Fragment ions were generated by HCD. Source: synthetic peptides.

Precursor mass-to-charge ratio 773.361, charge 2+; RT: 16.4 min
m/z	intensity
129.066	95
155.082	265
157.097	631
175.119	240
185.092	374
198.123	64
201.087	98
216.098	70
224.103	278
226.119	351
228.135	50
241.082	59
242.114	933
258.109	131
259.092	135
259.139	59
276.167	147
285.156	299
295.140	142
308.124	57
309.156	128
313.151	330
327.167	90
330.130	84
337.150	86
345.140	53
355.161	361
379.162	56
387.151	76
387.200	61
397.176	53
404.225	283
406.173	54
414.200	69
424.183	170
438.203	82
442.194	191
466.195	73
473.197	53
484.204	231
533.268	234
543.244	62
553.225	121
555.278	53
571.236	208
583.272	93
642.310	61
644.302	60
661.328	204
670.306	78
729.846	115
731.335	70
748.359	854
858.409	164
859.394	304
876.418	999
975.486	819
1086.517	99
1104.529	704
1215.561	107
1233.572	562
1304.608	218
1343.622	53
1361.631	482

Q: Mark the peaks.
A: {"129.066": "internal GA", "155.082": "internal PG", "157.097": "a2", "175.119": "y1", "185.092": "b2", "201.087": "internal AE", "216.098": "internal QS", "224.103": "b3-H2O", "226.119": "internal PGA", "228.135": "internal VQ", "241.082": "internal EE-H2O", "242.114": "b3", "258.109": "internal QE", "259.092": "internal EE", "259.139": "y2-NH3", "276.167": "y2", "285.156": "a4", "295.140": "b4-H2O", "313.151": "b4", "330.130": "internal AEE", "345.140": "internal SQE", "355.161": "internal PGAE", "387.151": "internal GAEE", "387.200": "y3-NH3", "404.225": "y3", "414.200": "a5", "424.183": "b5-H2O", "442.194": "b5", "473.197": "internal QSQE", "484.204": "internal PGAEE", "533.268": "y4", "543.244": "a6", "553.225": "b6-H2O", "571.236": "b6", "583.272": "internal PGAEEV", "642.310": "a7", "644.302": "y5-NH3", "661.328": "y5", "670.306": "b7", "729.846": "y13 2+", "731.335": "y6-NH3", "748.359": "y6", "858.409": "y7-H2O", "859.394": "y7-NH3", "876.418": "y7", "975.486": "y8", "1086.517": "y9-H2O", "1104.529": "y9", "1215.561": "y10-H2O", "1233.572": "y10", "1304.608": "y11", "1343.622": "y12-H2O", "1361.631": "y12"}

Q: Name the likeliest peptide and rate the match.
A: {"SPGAEEVQSQEQTR": "confident, 99%"}